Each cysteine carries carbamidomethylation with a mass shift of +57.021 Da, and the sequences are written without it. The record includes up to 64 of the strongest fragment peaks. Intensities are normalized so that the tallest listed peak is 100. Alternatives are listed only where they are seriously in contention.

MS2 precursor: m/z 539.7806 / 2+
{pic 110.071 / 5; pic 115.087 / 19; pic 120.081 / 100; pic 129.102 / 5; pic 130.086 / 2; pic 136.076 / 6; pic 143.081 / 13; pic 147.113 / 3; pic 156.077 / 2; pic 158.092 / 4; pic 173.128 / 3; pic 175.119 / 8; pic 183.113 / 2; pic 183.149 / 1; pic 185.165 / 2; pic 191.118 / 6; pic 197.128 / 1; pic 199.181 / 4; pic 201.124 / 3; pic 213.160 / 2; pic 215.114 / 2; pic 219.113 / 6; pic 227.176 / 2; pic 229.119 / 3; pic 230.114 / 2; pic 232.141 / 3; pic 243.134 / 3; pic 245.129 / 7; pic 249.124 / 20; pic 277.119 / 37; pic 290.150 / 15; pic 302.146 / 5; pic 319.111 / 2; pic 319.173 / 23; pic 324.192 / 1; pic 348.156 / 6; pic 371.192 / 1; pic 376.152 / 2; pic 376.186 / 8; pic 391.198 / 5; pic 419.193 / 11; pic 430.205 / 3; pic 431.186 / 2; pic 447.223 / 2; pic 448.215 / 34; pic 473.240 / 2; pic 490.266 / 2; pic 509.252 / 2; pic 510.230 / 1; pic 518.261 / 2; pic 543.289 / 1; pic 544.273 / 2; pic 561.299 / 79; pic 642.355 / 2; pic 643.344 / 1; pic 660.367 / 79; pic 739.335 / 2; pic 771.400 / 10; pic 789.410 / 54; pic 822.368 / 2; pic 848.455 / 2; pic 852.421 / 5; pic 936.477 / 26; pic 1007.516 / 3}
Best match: AAFEVLESGR
Probability correct: 99%
Could also be: -
Mods: none
Molecular formula: C47H75N13O16
Bond coverage: 9 of 9
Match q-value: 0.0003
Residues the ladder does not order: none
Peak identities:
{pic 110.071 / 5 [n/a]; pic 115.087 / 19 [a2]; pic 120.081 / 100 [imm F]; pic 129.102 / 5 [n/a]; pic 130.086 / 2 [n/a]; pic 136.076 / 6 [n/a]; pic 143.081 / 13 [b2]; pic 147.113 / 3 [n/a]; pic 156.077 / 2 [n/a]; pic 158.092 / 4 [y1-NH3]; pic 173.128 / 3 [n/a]; pic 175.119 / 8 [y1]; pic 183.113 / 2 [n/a]; pic 183.149 / 1 [n/a]; pic 185.165 / 2 [int VL-CO]; pic 191.118 / 6 [int AF-CO]; pic 197.128 / 1 [n/a]; pic 199.181 / 4 [n/a]; pic 201.124 / 3 [int EV-CO]; pic 213.160 / 2 [int VL]; pic 215.114 / 2 [y2-NH3]; pic 219.113 / 6 [int AF]; pic 227.176 / 2 [n/a]; pic 229.119 / 3 [int EV]; pic 230.114 / 2 [n/a]; pic 232.141 / 3 [y2]; pic 243.134 / 3 [int LE]; pic 245.129 / 7 [n/a]; pic 249.124 / 20 [int FE-CO]; pic 277.119 / 37 [int FE]; pic 290.150 / 15 [b3]; pic 302.146 / 5 [y3-NH3]; pic 319.111 / 2 [n/a]; pic 319.173 / 23 [y3]; pic 324.192 / 1 [n/a]; pic 348.156 / 6 [int AFE]; pic 371.192 / 1 [n/a]; pic 376.152 / 2 [n/a]; pic 376.186 / 8 [int FEV]; pic 391.198 / 5 [a4]; pic 419.193 / 11 [b4]; pic 430.205 / 3 [y4-H2O]; pic 431.186 / 2 [y4-NH3]; pic 447.223 / 2 [int AFEV]; pic 448.215 / 34 [y4]; pic 473.240 / 2 [n/a]; pic 490.266 / 2 [a5]; pic 509.252 / 2 [n/a]; pic 510.230 / 1 [n/a]; pic 518.261 / 2 [b5]; pic 543.289 / 1 [y5-H2O]; pic 544.273 / 2 [y5-NH3]; pic 561.299 / 79 [y5]; pic 642.355 / 2 [y6-H2O]; pic 643.344 / 1 [y6-NH3]; pic 660.367 / 79 [y6]; pic 739.335 / 2 [n/a]; pic 771.400 / 10 [y7-H2O]; pic 789.410 / 54 [y7]; pic 822.368 / 2 [n/a]; pic 848.455 / 2 [n/a]; pic 852.421 / 5 [n/a]; pic 936.477 / 26 [y8]; pic 1007.516 / 3 [y9]}

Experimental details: Proteins were digested with trypsin. MS/MS on Orbitrap Exploris 480, fragmentation by HCD.